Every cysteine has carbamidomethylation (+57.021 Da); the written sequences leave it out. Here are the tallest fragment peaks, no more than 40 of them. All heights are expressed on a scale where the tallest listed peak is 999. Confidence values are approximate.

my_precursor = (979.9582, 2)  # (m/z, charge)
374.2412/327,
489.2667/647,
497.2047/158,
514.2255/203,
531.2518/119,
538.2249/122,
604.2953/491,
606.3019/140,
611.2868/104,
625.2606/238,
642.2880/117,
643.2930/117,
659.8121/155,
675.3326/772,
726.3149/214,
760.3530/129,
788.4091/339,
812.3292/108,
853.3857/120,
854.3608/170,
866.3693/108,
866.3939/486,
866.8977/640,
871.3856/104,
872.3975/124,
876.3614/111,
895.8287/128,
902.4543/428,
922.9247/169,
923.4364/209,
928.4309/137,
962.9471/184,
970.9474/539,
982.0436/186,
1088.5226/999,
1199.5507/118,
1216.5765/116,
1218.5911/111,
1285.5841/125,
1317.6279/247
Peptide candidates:
1) NLNGDQTQGENIADN[Deamidated]GGIK [0.98]
PTMs: deamidation on N15
Calculated monoisotopic mass: 1957.8977 Da
Precursor mass error: +2.1 ppm
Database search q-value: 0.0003
Observed mass: 1957.902 Da
Fragment annotation:
374.2412/327 y4+,
489.2667/647 y5+,
497.2047/158 b5-NH3+,
514.2255/203 b5+,
531.2518/119 n/a,
538.2249/122 n/a,
604.2953/491 y6+,
606.3019/140 n/a,
611.2868/104 n/a,
625.2606/238 b6-NH3+,
642.2880/117 b6+,
643.2930/117 n/a,
659.8121/155 n/a,
675.3326/772 y7+,
726.3149/214 b7-NH3+,
760.3530/129 n/a,
788.4091/339 y8+,
812.3292/108 n/a,
853.3857/120 b8-H2O+,
854.3608/170 b8-NH3+,
866.3693/108 n/a,
866.3939/486 y17++,
866.8977/640 y17++ 13C,
871.3856/104 b8+,
872.3975/124 n/a,
876.3614/111 n/a,
895.8287/128 n/a,
902.4543/428 y9+,
922.9247/169 y18++,
923.4364/209 n/a,
928.4309/137 n/a,
962.9471/184 n/a,
970.9474/539 precursor-H2O++,
982.0436/186 n/a,
1088.5226/999 y11+,
1199.5507/118 y12-NH3+,
1216.5765/116 y12+,
1218.5911/111 n/a,
1285.5841/125 n/a,
1317.6279/247 y13+

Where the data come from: Origin (species): Adineta vaga. Conditions of this sample: material: whole animal soluble protein extract. The digesting enzyme was trypsin. The measurements were made on timsTOF Pro.